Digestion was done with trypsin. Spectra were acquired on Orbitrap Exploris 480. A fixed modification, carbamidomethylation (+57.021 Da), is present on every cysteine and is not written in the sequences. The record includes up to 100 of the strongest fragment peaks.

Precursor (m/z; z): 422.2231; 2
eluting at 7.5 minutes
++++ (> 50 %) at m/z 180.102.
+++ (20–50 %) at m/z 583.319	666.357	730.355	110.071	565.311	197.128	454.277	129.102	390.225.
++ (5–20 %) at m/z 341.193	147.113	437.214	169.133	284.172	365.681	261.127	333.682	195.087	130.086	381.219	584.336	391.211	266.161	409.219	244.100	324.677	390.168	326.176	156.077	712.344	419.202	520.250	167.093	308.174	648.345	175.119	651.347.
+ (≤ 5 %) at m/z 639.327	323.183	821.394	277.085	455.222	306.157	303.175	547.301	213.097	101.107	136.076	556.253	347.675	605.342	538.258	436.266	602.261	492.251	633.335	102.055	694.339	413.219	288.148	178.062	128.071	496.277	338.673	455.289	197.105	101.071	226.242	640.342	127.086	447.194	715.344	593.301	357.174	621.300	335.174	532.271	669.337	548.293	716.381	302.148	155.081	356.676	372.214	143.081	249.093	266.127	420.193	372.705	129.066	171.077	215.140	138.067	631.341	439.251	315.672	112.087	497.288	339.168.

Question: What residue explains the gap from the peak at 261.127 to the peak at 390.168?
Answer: Gap of 129.041 observed, consistent with residue mass 129.043 for glutamate (E).

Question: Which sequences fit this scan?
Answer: LM(ox)ELGHK (firm)

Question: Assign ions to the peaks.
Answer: 583.32 is y5, 666.36 is y6-CH4SO, 730.36 is y6, 110.07 is imm H, 565.31 is y5-H2O, 197.13 is b2-CH4SO, 454.28 is y4, 129.10 is y1-H2O, 390.23 is parent-CH4SO^2, 341.19 is y3, 147.11 is y1, 437.21 is internal-ELGH, 284.17 is y2, 365.68 is y6^2, 261.13 is b2, 333.68 is y6-CH4SO^2, 130.09 is y1-NH3, 266.16 is y2-H2O, 390.17 is b3, 712.34 is y6-H2O, 308.17 is internal-LGH, 323.18 is y3-H2O, 101.11 is imm K, 436.27 is y4-H2O, 633.34 is b6-CH4SO, 102.06 is imm E, 413.22 is parent-H2O^2, 496.28 is b5-CH4SO, 447.19 is internal-M(ox)ELG, 356.68 is y6-H2O^2

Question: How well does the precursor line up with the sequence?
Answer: We calculate m/z 422.2233, so the error is -0.4 ppm.